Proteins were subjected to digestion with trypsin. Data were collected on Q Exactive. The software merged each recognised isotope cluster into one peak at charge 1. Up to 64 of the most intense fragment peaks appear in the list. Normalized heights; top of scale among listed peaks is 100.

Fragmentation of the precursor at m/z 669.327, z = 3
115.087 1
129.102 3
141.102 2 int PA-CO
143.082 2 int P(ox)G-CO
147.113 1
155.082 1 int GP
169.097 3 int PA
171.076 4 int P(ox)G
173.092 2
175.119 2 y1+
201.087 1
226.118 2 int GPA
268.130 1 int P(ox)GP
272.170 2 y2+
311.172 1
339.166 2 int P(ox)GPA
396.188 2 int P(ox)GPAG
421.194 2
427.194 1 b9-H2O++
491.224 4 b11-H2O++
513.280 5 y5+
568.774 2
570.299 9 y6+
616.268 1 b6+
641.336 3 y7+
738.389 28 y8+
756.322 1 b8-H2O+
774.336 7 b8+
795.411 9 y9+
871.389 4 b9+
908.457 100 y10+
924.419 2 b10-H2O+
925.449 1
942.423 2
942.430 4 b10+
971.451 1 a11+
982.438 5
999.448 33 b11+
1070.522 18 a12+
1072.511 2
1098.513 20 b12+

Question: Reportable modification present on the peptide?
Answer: Yes, the peptide has oxidation on P13.

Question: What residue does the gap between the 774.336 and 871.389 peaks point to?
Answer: With a residue mass of 97.053, proline (P) matches the gap of 97.053.

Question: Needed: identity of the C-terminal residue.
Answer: R, that is, arginine.

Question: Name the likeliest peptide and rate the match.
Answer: {"TGDRGETGPAGVP(ox)GPAGPSGPR": 0.90}

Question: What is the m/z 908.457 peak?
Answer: The signal at m/z 908.457 is annotated y10+: the last 10 residues (PGPAGPSGPR), charge 1+.

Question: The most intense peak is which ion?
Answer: The peak at m/z 908.457 is assigned to y10+, which represents the last 10 residues (PGPAGPSGPR), charge 1+.